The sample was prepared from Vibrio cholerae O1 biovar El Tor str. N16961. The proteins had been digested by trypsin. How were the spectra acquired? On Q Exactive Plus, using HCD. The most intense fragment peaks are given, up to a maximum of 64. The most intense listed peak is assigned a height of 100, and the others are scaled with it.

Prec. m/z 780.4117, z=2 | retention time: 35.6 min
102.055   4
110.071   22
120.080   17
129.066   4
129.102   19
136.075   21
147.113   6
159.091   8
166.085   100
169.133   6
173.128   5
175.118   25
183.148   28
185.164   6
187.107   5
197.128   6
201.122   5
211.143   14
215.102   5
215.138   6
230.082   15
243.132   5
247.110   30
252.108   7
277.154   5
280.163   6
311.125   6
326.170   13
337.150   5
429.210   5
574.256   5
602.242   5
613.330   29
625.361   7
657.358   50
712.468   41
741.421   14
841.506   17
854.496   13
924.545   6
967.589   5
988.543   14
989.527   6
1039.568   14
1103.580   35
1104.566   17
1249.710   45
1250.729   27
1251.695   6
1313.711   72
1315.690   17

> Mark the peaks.
imm(E) at 102.055, y1 at 175.118, b2 at 247.110, b3-CH4SO at 280.163, int. PLD at 326.170, int. PLDM(+15.99)E at 602.242, y11-CH4SO 2+ at 625.361, y11 2+ at 657.358, y6 at 712.468, y7 at 841.506, y8-CH4SO at 924.545, y8 at 988.543, y9-CH4SO at 1039.568, y9 at 1103.580, y11-CH4SO at 1249.710, y11 at 1313.711

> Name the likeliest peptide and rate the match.
VM(+15.99)PLDM(+15.99)EPTLLLR
Reliability: 99%

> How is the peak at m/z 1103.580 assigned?
Ion y9 is the peak at m/z 1103.580: the last 9 residues (DMEPTLLLR), charge 1+.